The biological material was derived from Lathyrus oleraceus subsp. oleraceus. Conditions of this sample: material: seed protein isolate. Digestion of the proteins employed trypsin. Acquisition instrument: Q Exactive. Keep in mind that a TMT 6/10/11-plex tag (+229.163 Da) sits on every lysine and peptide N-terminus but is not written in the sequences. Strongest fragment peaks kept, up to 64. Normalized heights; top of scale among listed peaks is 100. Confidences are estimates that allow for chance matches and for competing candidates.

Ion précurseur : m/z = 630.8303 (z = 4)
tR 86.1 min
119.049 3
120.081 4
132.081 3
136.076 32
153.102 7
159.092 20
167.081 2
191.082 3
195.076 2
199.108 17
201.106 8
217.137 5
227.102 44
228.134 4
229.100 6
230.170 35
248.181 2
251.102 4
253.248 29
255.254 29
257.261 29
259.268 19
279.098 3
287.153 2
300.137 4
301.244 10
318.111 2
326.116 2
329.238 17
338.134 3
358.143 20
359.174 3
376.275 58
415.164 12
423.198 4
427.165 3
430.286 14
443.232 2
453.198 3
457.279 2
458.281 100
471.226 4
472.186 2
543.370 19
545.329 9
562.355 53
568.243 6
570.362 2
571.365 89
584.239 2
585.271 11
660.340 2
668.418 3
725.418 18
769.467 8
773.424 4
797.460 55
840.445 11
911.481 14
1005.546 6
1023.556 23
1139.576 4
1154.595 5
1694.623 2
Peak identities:
376.275: y1 +K
562.355: y2 +W
725.418: y3 +Y
840.445: y4 +D
911.481: y5 +A
1139.576: y7 +PM
329.238: b1 +V
458.281: b2 +E
571.365: b3 +I
668.418: b4 +P
797.460: b5 +E
1023.556: b7 +PE
1154.595: b8 +M
545.329: y2-NH3
1005.546: b7-H2O
301.244: a1
430.286: a2
543.370: a3
769.467: a5
199.108: int(PE-CO)
201.106: int(PM-CO)
227.102: int(PE)
228.134: int(IN)
229.100: int(PM)
251.102: int(DY-CO)
279.098: int(DY)
300.137: int(PMA)
318.111: int(MAD)
358.143: int(PEM)
359.174: int(MIN)
415.164: int(PMAD)
453.198: int(PEPE)
471.226: int(PEMI)
584.239: int(PEPEM)
585.271: int(PEMIN)
136.076: Y immonium
159.092: W immonium
230.170: tag ion
Sequence: VEIPEPEMINPMADYWK (0.99)
Molecular formula: C110[13C]8H180N22[15N]2O32S2
Calculated monoisotopic mass: 2519.2846 Da
Explained intensity: 81%
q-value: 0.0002
Source protein: Oil body-associated protein 2A (KIW84_015179, A0A9D5BQ22)
Measured neutral mass: 2519.292 Da